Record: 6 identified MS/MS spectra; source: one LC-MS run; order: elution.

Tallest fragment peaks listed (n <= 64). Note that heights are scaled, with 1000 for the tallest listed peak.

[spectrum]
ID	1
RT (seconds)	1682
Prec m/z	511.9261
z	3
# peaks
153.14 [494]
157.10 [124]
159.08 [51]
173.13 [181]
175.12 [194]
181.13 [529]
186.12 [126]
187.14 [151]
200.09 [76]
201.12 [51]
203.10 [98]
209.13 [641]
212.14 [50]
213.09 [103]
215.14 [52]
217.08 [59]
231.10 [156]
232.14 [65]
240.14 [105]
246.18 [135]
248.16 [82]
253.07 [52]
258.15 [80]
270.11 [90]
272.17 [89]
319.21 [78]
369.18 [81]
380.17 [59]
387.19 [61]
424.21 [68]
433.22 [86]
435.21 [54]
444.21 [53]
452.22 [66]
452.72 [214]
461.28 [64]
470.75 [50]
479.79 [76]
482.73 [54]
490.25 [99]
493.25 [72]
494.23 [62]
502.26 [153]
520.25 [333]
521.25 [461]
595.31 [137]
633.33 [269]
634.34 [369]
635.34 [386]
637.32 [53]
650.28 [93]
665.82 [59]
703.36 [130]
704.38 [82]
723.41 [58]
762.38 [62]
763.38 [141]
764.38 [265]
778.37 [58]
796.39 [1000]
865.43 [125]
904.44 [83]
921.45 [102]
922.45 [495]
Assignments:
246.18	y2
490.25	y4
704.38	y6
186.12	b2
444.21	b4
665.82	y11-H2O(2+)
Top hit: GKEEKEETIDEVK, 90%

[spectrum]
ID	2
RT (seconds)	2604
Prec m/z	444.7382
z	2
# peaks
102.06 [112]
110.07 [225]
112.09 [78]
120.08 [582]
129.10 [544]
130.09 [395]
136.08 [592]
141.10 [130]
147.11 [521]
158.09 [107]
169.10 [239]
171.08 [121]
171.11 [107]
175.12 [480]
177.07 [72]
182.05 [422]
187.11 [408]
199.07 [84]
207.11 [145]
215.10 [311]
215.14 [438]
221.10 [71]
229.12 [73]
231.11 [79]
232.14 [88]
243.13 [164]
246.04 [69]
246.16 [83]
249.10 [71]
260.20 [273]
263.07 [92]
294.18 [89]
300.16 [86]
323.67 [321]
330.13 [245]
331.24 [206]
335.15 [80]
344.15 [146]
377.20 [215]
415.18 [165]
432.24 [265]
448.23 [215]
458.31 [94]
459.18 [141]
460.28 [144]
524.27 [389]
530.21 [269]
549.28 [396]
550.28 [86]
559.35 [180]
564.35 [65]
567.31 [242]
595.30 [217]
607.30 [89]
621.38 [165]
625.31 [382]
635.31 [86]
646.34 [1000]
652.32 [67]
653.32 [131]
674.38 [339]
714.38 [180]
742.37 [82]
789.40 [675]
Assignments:
147.11	y1
260.20	y2
331.24	y3
460.28	y4
559.35	y5
674.38	y6
789.40	y7
215.10	b2
330.13	b3
742.37	b7
129.10	y1-H2O
130.09	y1-NH3
187.11	a2
300.16	int VEA
344.15	int DVE
415.18	int DVEA
102.06	imm(E)
Top hit: VDDVEALK, 99%

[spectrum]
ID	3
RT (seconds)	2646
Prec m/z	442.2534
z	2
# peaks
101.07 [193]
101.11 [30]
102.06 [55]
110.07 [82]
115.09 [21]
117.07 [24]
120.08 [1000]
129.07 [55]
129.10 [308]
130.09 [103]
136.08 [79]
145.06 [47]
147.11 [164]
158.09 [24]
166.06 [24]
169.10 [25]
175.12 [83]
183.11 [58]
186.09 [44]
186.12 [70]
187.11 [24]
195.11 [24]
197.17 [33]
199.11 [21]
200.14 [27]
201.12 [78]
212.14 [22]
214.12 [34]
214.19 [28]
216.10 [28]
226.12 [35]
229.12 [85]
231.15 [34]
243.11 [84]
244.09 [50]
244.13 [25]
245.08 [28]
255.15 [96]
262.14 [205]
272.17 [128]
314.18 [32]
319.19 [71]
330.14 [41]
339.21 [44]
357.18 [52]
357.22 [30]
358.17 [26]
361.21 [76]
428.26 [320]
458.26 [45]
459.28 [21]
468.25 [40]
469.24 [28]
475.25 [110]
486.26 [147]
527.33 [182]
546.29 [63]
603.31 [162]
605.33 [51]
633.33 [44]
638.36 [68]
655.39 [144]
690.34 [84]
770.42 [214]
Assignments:
175.12	y1
272.17	y2
428.26	y4
527.33	y5
655.39	y6
770.42	y7
229.12	b2
357.18	b3
158.09	y1-NH3
255.15	y2-NH3
638.36	y6-NH3
201.12	a2
101.07	imm(Q)
Top hit: IDQVGVPR, 99%
Probably mixed in: KLDEFSGANVDK (3+, m/z 441.56): y1 147.11, y2 262.14, y3 361.21, y4 475.25, b4 486.26, y5 546.29, y6 603.31, b5 633.33, y7 690.34

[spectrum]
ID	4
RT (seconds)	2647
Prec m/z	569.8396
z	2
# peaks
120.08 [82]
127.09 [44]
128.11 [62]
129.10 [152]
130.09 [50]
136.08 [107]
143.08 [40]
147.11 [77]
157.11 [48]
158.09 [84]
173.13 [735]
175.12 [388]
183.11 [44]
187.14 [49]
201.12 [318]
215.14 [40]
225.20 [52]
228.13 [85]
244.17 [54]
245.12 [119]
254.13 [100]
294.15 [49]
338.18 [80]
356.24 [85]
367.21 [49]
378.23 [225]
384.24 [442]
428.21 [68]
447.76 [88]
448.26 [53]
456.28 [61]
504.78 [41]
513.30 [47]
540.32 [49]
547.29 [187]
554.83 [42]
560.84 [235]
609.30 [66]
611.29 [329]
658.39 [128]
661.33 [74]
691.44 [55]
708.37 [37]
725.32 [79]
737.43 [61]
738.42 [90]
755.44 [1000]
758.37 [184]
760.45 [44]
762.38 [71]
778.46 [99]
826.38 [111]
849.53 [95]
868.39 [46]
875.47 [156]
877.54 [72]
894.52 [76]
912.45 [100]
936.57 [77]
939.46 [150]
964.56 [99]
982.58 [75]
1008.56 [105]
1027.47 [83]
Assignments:
175.12	y1
448.26	y4
658.39	y6
755.44	y7
378.23	y7(2+)
456.28	y8(2+)
513.30	y9(2+)
228.13	b2
384.24	b3
778.46	b7
964.56	b9
157.11	y1-H2O
158.09	y1-NH3
245.12	y2-NH3
737.43	y7-H2O
738.42	y7-NH3
894.52	y8-NH3
447.76	y8-NH3(2+)
1008.56	y9-NH3
504.78	y9-NH3(2+)
367.21	b3-NH3
760.45	b7-H2O
356.24	a3
936.57	a9
560.84	precursor-H2O(2+)
173.13	int IS-CO
183.11	int IS-H2O
201.12	int IS
Top hit: INRPPISVSR, 99%

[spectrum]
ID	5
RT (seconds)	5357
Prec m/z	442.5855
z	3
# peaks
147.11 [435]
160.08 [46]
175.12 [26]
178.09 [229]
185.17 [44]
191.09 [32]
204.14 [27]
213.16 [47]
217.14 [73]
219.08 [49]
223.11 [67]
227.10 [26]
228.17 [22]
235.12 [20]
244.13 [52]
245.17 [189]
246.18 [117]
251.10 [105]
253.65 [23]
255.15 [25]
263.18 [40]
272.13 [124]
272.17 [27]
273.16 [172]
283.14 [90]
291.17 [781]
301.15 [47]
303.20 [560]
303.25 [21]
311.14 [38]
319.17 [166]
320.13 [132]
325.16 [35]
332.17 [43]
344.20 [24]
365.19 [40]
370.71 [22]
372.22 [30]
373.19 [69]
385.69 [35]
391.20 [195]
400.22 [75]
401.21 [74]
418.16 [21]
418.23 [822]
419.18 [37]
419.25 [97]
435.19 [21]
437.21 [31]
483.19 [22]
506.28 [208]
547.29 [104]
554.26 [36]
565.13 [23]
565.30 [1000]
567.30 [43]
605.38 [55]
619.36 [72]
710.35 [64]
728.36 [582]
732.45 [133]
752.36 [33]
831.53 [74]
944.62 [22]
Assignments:
175.12	y1
506.28	y4
253.65	y4(2+)
619.36	y5
732.45	y6
831.53	y7
251.10	b2
255.15	y2-NH3
223.11	a2
Top hit: YSMLVILPHPR, 90%

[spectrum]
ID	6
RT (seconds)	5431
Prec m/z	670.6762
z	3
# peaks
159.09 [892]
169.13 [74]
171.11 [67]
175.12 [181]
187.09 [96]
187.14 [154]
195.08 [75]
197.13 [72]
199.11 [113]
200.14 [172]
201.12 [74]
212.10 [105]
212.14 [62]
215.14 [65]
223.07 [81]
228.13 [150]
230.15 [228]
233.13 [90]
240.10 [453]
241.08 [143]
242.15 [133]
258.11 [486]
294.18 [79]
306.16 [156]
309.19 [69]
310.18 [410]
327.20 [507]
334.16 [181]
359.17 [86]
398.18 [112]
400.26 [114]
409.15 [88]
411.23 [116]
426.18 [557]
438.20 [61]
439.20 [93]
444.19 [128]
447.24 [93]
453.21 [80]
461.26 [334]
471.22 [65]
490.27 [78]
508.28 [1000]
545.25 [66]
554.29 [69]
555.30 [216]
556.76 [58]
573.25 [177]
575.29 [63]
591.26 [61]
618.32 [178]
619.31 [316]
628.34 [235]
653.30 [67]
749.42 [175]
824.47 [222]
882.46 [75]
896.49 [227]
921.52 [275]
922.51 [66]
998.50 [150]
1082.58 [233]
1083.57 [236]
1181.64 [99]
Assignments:
175.12	y1
628.34	y5
824.47	y7
921.52	y8
461.26	y8(2+)
1181.64	y10
228.13	b2
359.17	b3
306.16	y5-NH3(2+)
439.20	b4-NH3
200.14	a2
Top hit: NLMPGTNTPYPPVPENIR, 90%

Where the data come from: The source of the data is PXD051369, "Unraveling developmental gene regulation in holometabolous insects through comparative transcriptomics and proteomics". The origin of the sample is Bombyx mori. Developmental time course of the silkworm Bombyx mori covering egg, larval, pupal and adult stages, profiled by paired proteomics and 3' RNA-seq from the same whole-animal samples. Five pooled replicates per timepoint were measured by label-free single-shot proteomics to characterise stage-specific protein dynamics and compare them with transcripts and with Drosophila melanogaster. Experimental condition: material: whole animal; time: pupa, day 3 post-pupation; stage: pupa. Peptides were produced with trypsin as the protease. Mass spectrometer: Orbitrap Exploris 480. Fragmentation method: HCD.